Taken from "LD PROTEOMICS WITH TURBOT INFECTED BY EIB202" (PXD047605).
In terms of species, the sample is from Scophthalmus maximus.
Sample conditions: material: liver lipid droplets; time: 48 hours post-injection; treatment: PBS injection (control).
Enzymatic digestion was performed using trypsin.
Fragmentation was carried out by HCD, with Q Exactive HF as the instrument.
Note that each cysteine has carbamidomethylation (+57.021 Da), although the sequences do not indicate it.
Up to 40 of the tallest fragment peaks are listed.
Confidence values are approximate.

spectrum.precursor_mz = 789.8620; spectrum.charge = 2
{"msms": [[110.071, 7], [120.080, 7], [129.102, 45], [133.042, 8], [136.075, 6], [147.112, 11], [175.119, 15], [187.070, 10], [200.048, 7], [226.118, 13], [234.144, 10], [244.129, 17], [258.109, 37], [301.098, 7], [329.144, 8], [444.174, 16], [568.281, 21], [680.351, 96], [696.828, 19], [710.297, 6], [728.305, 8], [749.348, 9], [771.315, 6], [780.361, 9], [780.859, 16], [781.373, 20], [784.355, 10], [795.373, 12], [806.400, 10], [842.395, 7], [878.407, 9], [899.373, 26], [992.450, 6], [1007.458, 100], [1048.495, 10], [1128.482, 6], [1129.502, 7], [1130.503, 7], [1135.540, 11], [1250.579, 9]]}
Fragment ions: y_1 at 175.119 | y_5 at 680.351 | y_6 at 795.373 | y_8 at 1007.458 | y_9 at 1135.540 | y_9(2+) at 568.281 | y_10 at 1250.579 | y_12(2+) at 696.828 | b_2 at 187.070 | b_3 at 258.109 | b_4 at 329.144 | b_5 at 444.174 | b_8 at 784.355 | b_9 at 899.373 | parent-H2O(2+) at 780.859 | DK internal at 244.129 | immonium F at 120.080
Peptide matches: {"ADAADKPDDPNFFR": "99%"}
Modifications: none
Molecular formula: C69H99N19O24
Precursor mass error: -1.0 ppm
Intensity explained: 65%
Bond coverage: 8 of 13
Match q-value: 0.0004
Neutral mass: 1577.709 Da
Termini: one end was not made by the enzyme